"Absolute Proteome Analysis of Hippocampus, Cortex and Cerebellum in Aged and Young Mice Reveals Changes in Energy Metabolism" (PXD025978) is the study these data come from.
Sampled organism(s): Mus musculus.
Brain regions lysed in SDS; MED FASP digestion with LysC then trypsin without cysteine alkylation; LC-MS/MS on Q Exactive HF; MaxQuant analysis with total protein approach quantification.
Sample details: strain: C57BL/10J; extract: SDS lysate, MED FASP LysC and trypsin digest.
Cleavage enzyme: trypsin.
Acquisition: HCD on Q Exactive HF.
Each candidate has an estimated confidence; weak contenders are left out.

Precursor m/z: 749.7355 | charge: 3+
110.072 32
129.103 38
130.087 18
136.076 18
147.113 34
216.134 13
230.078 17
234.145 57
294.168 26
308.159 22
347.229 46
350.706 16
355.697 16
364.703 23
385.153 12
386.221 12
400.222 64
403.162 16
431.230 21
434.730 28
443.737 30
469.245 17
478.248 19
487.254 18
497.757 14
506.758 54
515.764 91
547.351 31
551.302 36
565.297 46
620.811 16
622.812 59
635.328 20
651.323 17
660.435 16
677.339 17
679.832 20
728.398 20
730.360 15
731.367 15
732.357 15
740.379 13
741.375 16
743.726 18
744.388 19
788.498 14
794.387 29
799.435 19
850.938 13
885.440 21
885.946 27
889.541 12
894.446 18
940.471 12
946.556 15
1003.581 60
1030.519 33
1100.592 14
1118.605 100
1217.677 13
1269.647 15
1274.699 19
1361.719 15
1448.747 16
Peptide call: HRHPSLASSGVN(+0.98)GGTQLSILSK
Chance of being right: 0.99
Molecular formula: C95H159N31O32
Precursor mass error: +3.5 ppm
Protein: Pituitary adenylate cyclase-activating polypeptide type I receptor (Adcyap1r1, P70205)
Position in protein: 458-479
Neutral mass: 2246.185 Da
Order not fixed by the main ion series: H1-R2, P4-S5
Fragment assignments:
- immonium H, 110.072
- y(1)-H2O, 129.103
- y(1)-NH3, 130.087
- y(1), 147.113
- y(2)-H2O, 216.134
- N(+0.98)GG internal, 230.078
- y(2), 234.145
- b(2), 294.168
- b(5)++, 308.159
- y(3), 347.229
- b(6)-H2O++, 355.697
- b(6)++, 364.703
- b(7)++, 400.222
- b(3), 431.230
- b(8)-H2O++, 434.730
- b(8)++, 443.737
- b(9)-H2O++, 478.248
- b(9)++, 487.254
- b(10)-H2O++, 506.758
- b(10)++, 515.764
- y(5), 547.351
- y(11)-NH3++, 551.302
- b(11)++, 565.297
- b(12)++, 622.812
- b(13)++, 651.323
- y(6), 660.435
- b(14)++, 679.832
- b(6), 728.398
- b(15)++, 730.360
- p-H2O+++, 743.726
- y(7), 788.498
- b(16)++, 794.387
- b(7), 799.435
- b(17)++, 850.938
- b(18)-H2O++, 885.440
- b(18)-H2O++ M+1, 885.946
- y(8), 889.541
- b(18)++, 894.446
- y(9), 946.556
- y(10), 1003.581
- b(10), 1030.519
- y(11)-H2O, 1100.592
- y(11), 1118.605
- y(12), 1217.677
- y(13), 1274.699
- y(14), 1361.719
- y(15), 1448.747